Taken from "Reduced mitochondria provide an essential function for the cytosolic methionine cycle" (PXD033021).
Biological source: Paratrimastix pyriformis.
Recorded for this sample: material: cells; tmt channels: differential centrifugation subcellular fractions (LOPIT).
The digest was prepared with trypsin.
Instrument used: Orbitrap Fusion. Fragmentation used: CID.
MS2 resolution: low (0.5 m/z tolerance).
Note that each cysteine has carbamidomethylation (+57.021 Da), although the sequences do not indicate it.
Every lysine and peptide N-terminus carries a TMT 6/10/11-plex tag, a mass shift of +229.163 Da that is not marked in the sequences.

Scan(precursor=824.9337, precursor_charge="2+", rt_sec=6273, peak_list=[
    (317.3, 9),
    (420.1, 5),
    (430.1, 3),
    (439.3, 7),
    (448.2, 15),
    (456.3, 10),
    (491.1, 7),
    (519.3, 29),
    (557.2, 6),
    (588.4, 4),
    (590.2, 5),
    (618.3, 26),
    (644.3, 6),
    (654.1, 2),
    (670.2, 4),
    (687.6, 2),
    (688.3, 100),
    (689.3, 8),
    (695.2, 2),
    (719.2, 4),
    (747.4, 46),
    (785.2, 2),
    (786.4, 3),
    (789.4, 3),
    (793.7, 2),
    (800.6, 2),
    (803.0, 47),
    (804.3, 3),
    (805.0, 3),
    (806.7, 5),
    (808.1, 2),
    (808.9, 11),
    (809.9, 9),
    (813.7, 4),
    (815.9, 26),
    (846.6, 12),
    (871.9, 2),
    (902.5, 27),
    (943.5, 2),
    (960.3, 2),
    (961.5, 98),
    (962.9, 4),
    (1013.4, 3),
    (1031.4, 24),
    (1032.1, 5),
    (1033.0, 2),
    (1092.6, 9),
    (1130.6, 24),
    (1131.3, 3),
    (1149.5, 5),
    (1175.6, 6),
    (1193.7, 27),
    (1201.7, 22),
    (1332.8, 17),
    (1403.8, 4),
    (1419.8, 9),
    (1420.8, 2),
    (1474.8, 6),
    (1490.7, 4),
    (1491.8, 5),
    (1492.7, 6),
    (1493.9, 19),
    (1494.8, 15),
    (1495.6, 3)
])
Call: SMAVEVDMTPIAR (0.99)
Elemental formula: C67[13C]4H122N17[15N]O22S2; Calculated monoisotopic mass: 1647.8527 Da; Precursor error: +0.1 ppm; Matched intensity: 78%; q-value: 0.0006; Species: Paratrimastix pyriformis; Precursor neutral mass: 1647.853 Da; Order taken from the database: P10-I11
Peak assignments:
y4	456.3
y6	688.3
y7	803.0
y8	902.5
y9	1031.4
y10	1130.6
y11	1201.7
y12	1332.8
b1	317.3
b2	448.2
b3	519.3
b4	618.3
b5	747.4
b6	846.6
b7	961.5
b8	1092.6
b9	1193.7
b11	1403.8
b12	1474.8
y4-NH3	439.3
y7-NH3	786.4
y9-H2O	1013.4
b7-H2O	943.5
b9-H2O	1175.6
a2	420.1
a4	590.2
p-H2O++	815.9
y6 iso1	689.3